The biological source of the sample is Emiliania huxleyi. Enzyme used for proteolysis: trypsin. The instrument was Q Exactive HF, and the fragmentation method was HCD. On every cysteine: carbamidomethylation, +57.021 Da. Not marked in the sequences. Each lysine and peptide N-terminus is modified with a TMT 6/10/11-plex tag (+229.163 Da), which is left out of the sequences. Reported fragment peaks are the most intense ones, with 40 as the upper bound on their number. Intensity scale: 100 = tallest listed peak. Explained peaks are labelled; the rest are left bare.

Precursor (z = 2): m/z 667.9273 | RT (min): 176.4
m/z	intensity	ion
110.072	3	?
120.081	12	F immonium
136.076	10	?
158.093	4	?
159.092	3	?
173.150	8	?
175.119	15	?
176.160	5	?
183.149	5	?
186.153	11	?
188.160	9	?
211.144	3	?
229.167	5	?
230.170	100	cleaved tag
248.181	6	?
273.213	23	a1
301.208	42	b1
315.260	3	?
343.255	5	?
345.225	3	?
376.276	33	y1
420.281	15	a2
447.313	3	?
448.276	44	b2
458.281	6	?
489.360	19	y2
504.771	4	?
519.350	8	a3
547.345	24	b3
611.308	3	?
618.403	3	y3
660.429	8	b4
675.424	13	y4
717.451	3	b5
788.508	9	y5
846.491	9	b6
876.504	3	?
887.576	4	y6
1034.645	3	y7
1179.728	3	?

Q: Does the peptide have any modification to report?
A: Negative.

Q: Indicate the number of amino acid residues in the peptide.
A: Residues: 8.

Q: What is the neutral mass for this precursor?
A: With 1.00728 as the proton mass, (m/z − 1.00728) × 2 = 1333.840 Da.

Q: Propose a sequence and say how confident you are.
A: AFVLGELK - very strong

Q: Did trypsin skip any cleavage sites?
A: Zero missed sites.